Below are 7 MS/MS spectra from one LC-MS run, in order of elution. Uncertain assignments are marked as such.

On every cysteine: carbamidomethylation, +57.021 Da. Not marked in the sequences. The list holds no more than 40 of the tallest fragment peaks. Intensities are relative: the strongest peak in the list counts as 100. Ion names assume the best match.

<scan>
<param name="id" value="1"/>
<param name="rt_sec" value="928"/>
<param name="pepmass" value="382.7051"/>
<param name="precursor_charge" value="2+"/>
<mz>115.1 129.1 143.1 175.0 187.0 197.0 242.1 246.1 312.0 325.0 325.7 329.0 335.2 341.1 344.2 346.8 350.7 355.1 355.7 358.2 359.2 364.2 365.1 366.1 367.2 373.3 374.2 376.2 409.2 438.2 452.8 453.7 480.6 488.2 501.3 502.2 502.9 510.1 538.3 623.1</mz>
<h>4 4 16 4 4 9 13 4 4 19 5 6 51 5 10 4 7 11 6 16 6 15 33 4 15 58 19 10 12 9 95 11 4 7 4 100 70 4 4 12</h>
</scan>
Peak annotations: no assignments
Match: unidentified

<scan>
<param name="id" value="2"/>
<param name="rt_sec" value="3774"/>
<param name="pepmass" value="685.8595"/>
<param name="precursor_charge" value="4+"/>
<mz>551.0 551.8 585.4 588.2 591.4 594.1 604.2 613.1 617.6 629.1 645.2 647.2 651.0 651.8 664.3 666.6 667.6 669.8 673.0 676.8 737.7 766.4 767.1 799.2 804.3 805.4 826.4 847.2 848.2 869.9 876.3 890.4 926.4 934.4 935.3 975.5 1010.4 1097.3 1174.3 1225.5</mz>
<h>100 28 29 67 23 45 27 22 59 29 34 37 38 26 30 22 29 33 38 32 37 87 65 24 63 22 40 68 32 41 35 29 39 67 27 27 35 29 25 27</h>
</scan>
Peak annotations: no assignments
Match: no peptide assigned

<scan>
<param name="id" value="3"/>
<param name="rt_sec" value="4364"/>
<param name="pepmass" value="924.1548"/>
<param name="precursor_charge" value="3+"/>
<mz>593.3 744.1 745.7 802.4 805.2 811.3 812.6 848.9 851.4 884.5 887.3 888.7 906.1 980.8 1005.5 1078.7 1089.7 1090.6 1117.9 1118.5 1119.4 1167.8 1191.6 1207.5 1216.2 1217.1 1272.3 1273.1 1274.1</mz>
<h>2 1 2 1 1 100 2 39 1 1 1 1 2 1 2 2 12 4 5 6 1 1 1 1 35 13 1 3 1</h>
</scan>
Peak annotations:
mz,ion
1216.2,y23 2+
811.3,y23 3+
1273.1,y24 2+
848.9,y24 3+
593.3,b6
1089.7,y20 2+ or a12
Match: LILPVGPAGGNQMLEQYDKLQDGSVK
Match confidence: strong
Intensity explained: 78%
Cleavages seen: 3 of 25

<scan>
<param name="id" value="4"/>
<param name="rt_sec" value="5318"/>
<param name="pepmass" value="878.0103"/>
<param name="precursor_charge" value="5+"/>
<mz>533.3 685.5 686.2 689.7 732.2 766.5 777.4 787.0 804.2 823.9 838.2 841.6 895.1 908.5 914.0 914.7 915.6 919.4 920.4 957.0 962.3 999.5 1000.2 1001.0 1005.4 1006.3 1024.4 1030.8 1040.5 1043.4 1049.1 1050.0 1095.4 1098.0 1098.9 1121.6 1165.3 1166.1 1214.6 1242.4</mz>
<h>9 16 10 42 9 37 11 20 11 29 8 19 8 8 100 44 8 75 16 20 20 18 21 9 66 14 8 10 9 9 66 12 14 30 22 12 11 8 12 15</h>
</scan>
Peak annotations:
mz,ion
766.5,y19 3+
804.2,y20 3+
919.4,y23 3+
962.3,y24 3+
1005.4,y25 3+
1049.1,y26 3+
1098.0,y27 3+
1121.6,y28 3+
732.2,b6
895.1,b7
1024.4,b8
1095.4,b9
1242.4,b10
1214.6,a10
Match: LNEIDFYEAFMEEPM[+15.9949]TIPDKPNSEEEIVSFVEEHRR
Match confidence: weak
Competing matches: LNEIDFYEAFM[+15.9949]EEPMTIPDKPNSEEEIVSFVEEHRR, weak
Too few site-determining ions to place the modification firmly.

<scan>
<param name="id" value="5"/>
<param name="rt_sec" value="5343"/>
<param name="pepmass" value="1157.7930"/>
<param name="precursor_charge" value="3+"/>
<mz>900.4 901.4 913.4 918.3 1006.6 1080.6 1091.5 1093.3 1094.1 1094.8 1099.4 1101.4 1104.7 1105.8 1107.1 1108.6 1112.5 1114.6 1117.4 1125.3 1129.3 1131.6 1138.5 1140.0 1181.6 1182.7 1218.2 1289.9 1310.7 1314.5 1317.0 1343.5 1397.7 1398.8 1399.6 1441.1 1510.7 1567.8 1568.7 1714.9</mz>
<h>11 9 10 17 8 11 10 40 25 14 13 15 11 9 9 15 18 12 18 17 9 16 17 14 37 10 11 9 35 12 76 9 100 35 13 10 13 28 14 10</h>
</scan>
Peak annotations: no assignments
Match: unidentified

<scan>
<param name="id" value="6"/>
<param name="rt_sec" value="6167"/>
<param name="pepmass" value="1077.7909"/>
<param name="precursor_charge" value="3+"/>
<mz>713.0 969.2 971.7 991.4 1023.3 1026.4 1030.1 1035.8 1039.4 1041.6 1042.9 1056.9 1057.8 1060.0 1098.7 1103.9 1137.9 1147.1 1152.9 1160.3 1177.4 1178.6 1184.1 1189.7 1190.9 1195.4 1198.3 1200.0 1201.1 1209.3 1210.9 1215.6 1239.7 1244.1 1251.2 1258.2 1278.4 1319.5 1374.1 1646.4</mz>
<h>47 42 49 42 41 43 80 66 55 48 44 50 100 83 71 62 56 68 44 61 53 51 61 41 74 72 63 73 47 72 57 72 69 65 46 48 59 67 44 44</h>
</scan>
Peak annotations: no assignments
Match: unidentified

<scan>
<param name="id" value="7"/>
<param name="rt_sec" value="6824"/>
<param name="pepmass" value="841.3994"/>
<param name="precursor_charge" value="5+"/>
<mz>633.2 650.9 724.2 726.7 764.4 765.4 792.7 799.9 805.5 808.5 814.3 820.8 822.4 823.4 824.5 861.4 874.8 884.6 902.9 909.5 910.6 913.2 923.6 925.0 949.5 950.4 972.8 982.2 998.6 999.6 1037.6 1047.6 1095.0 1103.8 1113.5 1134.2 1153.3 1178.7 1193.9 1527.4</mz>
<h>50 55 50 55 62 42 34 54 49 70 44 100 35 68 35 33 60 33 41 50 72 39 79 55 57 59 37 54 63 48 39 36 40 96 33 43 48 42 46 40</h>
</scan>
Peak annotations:
mz,ion
764.4,y6
1103.8,y19 2+
1153.3,y20 2+
Match: MLGQTPTKEELDAIIEEVDEDGSGTIDFEEFLVM[+15.9949]MVR
Match confidence: very weak
Competing matches: MLGQTPTKEELDAIIEEVDEDGSGTIDFEEFLVMM[+15.9949]VR, very weak
Too few site-determining ions to place the modification firmly.

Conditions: enzyme=trypsin. Spectra were acquired by CID fragmentation. MS2 resolution: low (0.5 m/z tolerance).